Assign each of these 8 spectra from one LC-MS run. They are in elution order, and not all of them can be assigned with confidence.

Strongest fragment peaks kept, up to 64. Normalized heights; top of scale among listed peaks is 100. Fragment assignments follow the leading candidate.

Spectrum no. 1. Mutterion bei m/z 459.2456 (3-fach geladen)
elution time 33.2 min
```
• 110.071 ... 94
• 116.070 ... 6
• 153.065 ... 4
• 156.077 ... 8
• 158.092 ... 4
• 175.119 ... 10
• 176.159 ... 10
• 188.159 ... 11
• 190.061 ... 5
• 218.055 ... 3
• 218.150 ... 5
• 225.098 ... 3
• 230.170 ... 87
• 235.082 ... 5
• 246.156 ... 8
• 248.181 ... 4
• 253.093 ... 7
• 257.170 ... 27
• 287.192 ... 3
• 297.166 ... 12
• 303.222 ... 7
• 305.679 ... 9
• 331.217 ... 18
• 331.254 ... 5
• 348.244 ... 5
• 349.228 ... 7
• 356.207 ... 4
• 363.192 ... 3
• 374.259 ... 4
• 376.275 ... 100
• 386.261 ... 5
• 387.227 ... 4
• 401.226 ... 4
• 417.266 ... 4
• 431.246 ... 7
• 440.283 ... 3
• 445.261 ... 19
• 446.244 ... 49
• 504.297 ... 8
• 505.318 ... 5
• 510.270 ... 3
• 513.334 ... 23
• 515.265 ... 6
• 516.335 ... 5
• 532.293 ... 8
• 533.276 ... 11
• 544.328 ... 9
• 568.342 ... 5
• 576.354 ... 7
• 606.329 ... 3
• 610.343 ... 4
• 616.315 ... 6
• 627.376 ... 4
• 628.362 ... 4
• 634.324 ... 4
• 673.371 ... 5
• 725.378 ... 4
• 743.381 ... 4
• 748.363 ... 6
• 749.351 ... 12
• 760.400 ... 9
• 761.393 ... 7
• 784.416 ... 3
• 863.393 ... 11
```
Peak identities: 376.275 is y1, 513.334 is y2, 257.170 is y2++, 627.376 is y3, 331.217 is b1, 446.244 is b2, 533.276 is b3, 634.324 is b4, 749.351 is b5, 863.393 is b6, 305.679 is y3-NH3++, 725.378 is y4-NH3, 363.192 is y4-NH3++, 515.265 is b3-H2O, 616.315 is b4-H2O, 303.222 is a1, 606.329 is a4, 110.071 is imm. H, 230.170 is cleaved tag
Suggested sequence: [+229.1629]-TN[+0.9840]STN[+0.9840]NHK[+229.1629]
Confidence in the match: fair
Other candidates: [+229.1629]-TN[+0.9840]STNN[+0.9840]HK[+229.1629] [speculative]
The site of the modification is ambiguous.
Source protein: Neuroplastin (NPTN, Q9Y639)
Location: 381-388
Observed mass: 1374.715 Da

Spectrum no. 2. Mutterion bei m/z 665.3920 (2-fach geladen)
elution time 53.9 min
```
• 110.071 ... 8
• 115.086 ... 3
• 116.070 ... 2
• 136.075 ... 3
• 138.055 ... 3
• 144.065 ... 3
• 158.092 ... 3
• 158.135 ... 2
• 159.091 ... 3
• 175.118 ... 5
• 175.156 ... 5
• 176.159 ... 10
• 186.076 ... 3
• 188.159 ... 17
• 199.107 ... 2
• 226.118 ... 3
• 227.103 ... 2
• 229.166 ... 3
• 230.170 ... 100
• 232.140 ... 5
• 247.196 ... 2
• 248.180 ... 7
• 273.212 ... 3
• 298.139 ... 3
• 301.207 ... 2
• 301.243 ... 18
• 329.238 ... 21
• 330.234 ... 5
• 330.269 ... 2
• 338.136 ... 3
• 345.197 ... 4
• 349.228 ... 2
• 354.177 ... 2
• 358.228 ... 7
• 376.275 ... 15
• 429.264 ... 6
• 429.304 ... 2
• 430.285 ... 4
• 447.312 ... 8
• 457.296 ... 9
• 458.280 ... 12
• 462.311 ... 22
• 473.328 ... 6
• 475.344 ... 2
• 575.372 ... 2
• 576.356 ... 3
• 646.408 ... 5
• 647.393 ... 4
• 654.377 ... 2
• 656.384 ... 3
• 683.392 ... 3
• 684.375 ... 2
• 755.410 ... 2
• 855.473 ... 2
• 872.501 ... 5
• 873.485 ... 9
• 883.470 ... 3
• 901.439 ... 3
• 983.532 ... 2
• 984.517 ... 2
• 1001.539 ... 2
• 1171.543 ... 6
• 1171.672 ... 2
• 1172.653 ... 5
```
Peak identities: 376.275 is y1, 447.312 is y2, 575.372 is y3, 646.408 is y4, 872.501 is y6, 1001.539 is y7, 329.238 is b1, 458.280 is b2, 684.375 is b4, 755.410 is b5, 883.470 is b6, 429.304 is y2-H2O, 855.473 is y6-NH3, 983.532 is y7-H2O, 984.517 is y7-NH3, 301.243 is a1, 430.285 is a2, 656.384 is precursor-H2O++, 298.139 is internal PEA, 230.170 is cleaved tag
Suggested sequence: [+229.1629]-VQ[+0.9840]PEAQAK[+229.1629]
Confidence in the match: tentative
Other candidates: [+229.1629]-VQPEAQ[+0.9840]AK[+229.1629] [speculative]
The site of the modification is ambiguous.
Observed mass: 1328.769 Da

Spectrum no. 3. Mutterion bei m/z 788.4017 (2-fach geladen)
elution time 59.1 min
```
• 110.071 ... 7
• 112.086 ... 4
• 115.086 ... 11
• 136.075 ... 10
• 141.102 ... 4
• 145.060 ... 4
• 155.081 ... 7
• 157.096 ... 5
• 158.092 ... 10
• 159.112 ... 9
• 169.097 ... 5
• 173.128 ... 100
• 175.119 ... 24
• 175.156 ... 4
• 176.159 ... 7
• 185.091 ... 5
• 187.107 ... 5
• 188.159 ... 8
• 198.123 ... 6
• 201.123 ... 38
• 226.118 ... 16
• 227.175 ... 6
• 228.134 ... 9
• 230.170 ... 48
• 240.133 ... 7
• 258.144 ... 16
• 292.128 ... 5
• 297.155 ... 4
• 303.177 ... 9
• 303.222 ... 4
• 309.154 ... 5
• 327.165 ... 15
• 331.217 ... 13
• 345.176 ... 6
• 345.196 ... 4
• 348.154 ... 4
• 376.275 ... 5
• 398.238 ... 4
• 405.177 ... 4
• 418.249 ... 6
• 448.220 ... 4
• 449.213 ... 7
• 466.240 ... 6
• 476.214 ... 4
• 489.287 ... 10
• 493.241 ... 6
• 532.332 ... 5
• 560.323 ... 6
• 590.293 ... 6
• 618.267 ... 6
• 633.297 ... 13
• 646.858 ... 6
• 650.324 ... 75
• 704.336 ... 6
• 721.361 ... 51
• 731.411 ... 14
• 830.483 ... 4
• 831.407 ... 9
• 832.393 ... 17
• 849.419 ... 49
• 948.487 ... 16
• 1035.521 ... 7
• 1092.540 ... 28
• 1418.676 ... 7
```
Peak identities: 175.119 is y1, 618.267 is y5, 331.217 is b1, 731.411 is b5, 830.483 is b6, 158.092 is y1-NH3, 303.222 is a1, 112.086 is imm. R-NH3, 230.170 is cleaved tag
Suggested sequence: [+229.1629]-TVTAEVQPQ[+0.9840]C[+57.0215]GR
Confidence in the match: fair
Observed mass: 1574.789 Da

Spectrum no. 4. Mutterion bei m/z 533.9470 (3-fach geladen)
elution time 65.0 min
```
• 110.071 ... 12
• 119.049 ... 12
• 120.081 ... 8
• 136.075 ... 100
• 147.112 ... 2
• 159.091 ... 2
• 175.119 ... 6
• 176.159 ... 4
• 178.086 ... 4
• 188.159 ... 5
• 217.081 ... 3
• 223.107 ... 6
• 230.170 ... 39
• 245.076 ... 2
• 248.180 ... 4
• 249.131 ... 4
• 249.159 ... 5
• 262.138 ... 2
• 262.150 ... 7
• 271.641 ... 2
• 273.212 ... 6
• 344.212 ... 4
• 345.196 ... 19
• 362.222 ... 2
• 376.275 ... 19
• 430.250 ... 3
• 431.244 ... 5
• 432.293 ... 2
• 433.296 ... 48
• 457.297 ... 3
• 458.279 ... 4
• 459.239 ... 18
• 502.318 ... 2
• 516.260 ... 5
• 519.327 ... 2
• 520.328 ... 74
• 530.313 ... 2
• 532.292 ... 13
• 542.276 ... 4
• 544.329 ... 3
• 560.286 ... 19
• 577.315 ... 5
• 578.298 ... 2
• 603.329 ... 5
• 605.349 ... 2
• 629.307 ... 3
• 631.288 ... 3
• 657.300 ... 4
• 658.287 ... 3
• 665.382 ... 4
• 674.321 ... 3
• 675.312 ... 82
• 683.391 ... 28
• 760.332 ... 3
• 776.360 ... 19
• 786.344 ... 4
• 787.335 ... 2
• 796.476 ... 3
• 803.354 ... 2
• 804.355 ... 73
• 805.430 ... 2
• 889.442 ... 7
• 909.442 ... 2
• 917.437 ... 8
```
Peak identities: 376.275 is y1, 433.296 is y2, 520.328 is y3, 683.391 is y4, 796.476 is y5, 345.196 is b1, 459.239 is b2, 560.286 is b3, 675.312 is b4, 804.355 is b5, 917.437 is b6, 502.318 is y3-H2O, 665.382 is y4-H2O, 542.276 is b3-H2O, 657.300 is b4-H2O, 658.287 is b4-NH3, 786.344 is b5-H2O, 787.335 is b5-NH3, 431.244 is a2, 532.292 is a3, 776.360 is a5, 889.442 is a6, 217.081 is internal TN[+0.9840], 245.076 is internal N[+0.9840]E, 136.075 is imm. Y, 230.170 is cleaved tag
Suggested sequence: [+229.1629]-DNTN[+0.9840]EIYSGK[+229.1629]
Confidence in the match: firm
Calculated monoisotopic mass: 1598.8194 Da
Precursor error: -0.1 ppm
Backbone bonds with an ion: 9 of 9
Source protein: Integrin beta-1 (ITGB1, P05556)
Location: 542-551
Observed mass: 1598.819 Da

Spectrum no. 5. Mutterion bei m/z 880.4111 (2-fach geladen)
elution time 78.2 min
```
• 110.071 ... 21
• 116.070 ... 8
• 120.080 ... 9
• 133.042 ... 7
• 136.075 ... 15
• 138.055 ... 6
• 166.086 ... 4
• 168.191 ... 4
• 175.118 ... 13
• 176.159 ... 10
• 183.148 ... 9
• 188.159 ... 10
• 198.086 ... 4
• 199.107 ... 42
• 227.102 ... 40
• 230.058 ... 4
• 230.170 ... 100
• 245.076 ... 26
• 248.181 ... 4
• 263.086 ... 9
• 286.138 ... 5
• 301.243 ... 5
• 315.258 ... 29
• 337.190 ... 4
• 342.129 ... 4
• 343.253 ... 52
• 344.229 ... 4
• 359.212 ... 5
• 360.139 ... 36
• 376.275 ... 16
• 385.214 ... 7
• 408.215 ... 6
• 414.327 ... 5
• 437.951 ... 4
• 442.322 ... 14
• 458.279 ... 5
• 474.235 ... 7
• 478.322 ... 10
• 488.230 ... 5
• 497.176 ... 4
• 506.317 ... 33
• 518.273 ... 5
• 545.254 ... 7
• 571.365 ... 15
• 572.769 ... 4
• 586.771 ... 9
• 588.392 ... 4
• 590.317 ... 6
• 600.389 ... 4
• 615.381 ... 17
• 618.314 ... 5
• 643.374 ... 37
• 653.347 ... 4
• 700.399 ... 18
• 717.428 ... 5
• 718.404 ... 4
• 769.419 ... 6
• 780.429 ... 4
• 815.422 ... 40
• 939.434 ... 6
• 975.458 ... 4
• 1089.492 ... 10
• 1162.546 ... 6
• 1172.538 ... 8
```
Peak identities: 263.086 is y2, 360.139 is y3, 343.253 is b1, 506.317 is b2, 643.374 is b3, 700.399 is b4, 815.422 is b5, 975.458 is b6, 488.230 is b6++, 1089.492 is b7, 545.254 is b7++, 245.076 is y2-H2O, 342.129 is y3-H2O, 1172.538 is b8-H2O, 586.771 is b8-H2O++, 315.258 is a1, 478.322 is a2, 615.381 is a3, 199.107 is internal TP, 227.102 is internal PE, 110.071 is imm. H, 133.042 is imm. C(cam), 136.075 is imm. Y, 230.170 is cleaved tag
Suggested sequence: [+229.1629]-IYHGN[+0.9840]C[+57.0215]NTPIPED
Confidence in the match: firm
Calculated monoisotopic mass: 1758.8086 Da
Precursor error: -0.5 ppm
Backbone bonds with an ion: 9 of 12
Source protein: Xyloside xylosyltransferase 1 (XXYLT1, Q8NBI6)
Location: 381-393
Observed mass: 1758.808 Da

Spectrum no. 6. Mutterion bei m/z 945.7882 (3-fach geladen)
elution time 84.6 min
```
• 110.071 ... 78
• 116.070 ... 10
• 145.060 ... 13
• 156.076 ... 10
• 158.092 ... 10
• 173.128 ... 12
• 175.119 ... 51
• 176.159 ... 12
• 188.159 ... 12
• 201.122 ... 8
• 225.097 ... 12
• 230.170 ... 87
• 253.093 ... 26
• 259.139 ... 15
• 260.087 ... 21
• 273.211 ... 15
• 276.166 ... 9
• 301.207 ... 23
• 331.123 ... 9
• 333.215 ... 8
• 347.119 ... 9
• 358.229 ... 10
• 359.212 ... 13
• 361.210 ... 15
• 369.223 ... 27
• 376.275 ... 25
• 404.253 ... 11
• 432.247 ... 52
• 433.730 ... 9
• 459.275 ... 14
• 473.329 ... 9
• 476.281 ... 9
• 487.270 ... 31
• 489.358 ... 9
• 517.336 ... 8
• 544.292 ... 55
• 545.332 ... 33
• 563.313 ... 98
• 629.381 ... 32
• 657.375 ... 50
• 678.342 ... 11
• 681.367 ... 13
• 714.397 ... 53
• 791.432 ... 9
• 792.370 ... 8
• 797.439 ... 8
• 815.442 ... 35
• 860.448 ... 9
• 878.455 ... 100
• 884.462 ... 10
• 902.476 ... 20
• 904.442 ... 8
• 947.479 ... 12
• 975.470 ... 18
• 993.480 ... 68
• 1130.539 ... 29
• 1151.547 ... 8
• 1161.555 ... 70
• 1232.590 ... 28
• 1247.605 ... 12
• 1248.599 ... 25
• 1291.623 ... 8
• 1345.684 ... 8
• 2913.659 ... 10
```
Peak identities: 175.119 is y1, 276.166 is y2, 476.281 is y4, 563.313 is y5, 678.342 is y6, 791.432 is y7, 878.455 is y8, 993.480 is y9, 1130.539 is y10, 301.207 is b1, 358.229 is b2, 487.270 is b3, 544.292 is b4, 657.375 is b5, 714.397 is b6, 815.442 is b7, 902.476 is b8, 1161.555 is b11, 1232.590 is b12, 1345.684 is b13, 158.092 is y1-NH3, 259.139 is y2-NH3, 860.448 is y8-H2O, 975.470 is y9-H2O, 797.439 is b7-H2O, 884.462 is b8-H2O, 273.211 is a1, 459.275 is a3, 629.381 is a5, 145.060 is internal SG, 173.128 is internal IS-CO, 201.122 is internal IS, 225.097 is internal DH-CO, 253.093 is internal DH, 260.087 is internal SGD, 331.123 is internal SGDA, 347.119 is internal SSGD, 110.071 is imm. H, 230.170 is cleaved tag
Suggested sequence: [+229.1629]-AGEGLGTSSGDAISGTDHN[+0.9840]SLDSSLTR
Confidence in the match: firm
Calculated monoisotopic mass: 2834.3369 Da
Precursor error: +2.1 ppm
Backbone bonds with an ion: 20 of 26
Source protein: Proline-rich protein 12 (PRR12, Q9ULL5)
Location: 1234-1260
Observed mass: 2834.343 Da

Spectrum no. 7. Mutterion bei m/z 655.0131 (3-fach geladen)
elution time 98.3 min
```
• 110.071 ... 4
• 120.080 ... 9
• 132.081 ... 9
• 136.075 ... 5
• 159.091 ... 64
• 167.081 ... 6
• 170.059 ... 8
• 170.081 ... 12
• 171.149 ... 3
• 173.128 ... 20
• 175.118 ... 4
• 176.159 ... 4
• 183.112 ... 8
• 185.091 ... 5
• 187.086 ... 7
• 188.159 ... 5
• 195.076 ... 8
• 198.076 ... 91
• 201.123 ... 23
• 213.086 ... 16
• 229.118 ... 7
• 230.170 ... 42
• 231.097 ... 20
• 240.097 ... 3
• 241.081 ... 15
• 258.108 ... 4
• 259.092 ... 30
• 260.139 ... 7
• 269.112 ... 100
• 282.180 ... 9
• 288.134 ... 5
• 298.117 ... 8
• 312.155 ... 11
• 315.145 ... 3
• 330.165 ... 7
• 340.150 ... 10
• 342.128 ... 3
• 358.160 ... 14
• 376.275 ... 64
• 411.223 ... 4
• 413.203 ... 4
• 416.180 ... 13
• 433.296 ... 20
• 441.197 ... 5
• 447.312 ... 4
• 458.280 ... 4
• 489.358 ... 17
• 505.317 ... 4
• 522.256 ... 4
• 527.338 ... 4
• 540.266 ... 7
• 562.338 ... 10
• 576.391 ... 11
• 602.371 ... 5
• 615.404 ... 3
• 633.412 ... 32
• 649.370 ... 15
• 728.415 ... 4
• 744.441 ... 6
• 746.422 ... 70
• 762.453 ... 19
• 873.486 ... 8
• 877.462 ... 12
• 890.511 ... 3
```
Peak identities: 376.275 is y1, 489.358 is y2, 576.391 is y3, 633.412 is y4, 762.453 is y5, 890.511 is y6, 259.092 is b2, 358.160 is b3, 615.404 is y4-H2O, 744.441 is y5-H2O, 873.486 is y6-NH3, 241.081 is b2-H2O, 340.150 is b3-H2O, 540.266 is b5-H2O, 231.097 is a2, 330.165 is a3, 159.091 is imm. W, 230.170 is cleaved tag
Suggested sequence: EEVVTVETWQEGSLK[+229.1629]
Confidence in the match: firm
Calculated monoisotopic mass: 1962.0149 Da
Precursor error: +1.3 ppm
Backbone bonds with an ion: 8 of 14
Source protein: Glutathione S-transferase P (GSTP1, P09211)
Location: 31-45
Observed mass: 1962.017 Da

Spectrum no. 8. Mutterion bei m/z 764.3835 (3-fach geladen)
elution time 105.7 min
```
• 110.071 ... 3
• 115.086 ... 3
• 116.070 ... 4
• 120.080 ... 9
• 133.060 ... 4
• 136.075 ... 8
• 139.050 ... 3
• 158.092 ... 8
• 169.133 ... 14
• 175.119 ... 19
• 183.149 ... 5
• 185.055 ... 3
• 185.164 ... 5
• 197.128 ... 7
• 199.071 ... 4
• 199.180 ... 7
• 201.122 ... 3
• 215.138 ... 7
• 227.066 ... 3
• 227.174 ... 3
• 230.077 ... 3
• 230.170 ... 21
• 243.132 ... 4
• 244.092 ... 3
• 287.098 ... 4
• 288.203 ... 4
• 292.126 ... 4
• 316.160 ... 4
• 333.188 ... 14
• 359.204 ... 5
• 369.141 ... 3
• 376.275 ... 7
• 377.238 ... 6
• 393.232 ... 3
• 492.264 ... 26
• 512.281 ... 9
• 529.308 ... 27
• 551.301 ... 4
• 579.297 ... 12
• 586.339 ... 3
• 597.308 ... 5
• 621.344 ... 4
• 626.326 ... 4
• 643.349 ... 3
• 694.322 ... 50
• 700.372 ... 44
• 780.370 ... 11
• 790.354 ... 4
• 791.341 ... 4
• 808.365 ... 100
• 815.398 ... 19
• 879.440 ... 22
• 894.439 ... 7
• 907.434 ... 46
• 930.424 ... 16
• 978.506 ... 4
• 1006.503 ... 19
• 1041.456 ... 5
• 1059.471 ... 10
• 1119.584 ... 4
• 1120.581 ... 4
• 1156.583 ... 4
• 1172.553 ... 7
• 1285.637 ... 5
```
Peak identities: 175.119 is y1, 333.188 is y3, 529.308 is y5, 643.349 is y6, 700.372 is y7, 815.398 is y8, 930.424 is y9, 1059.471 is y10, 1172.553 is y11, 1285.637 is y12, 377.238 is b1, 492.264 is b2, 579.297 is b3, 694.322 is b4, 808.365 is b5, 907.434 is b6, 1006.503 is b7, 1119.584 is b8, 158.092 is y1-NH3, 316.160 is y3-NH3, 512.281 is y5-NH3, 626.326 is y6-NH3, 1041.456 is y10-H2O, 790.354 is b5-H2O, 791.341 is b5-NH3, 551.301 is a3, 780.370 is a5, 879.440 is a6, 978.506 is a7, 169.133 is internal PV-CO, 197.128 is internal PV, 199.180 is internal LI-CO, 215.138 is internal IE-CO, 227.174 is internal LI, 230.077 is internal N[+0.9840]N, 243.132 is internal IE, 287.098 is internal N[+0.9840]GN, 120.080 is imm. F, 230.170 is cleaved tag, 1120.581 is b8 M+1
Suggested sequence: [+229.1629]-FDSN[+0.9840]NVVLIEDN[+0.9840]GNPVGTR
Confidence in the match: good
Calculated monoisotopic mass: 2290.1280 Da
Precursor error: +0.3 ppm
Backbone bonds with an ion: 16 of 18
Source protein: Large ribosomal subunit protein uL14m (MRPL14, Q6P1L8)
Location: 100-118
Observed mass: 2290.129 Da

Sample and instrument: Origin (species): Homo sapiens. Sample details: strain: KKU-100; material: biliary tract cancer cells; extract: whole proteome. The protein sample was treated with trypsin for digestion. Spectrometer: Q Exactive.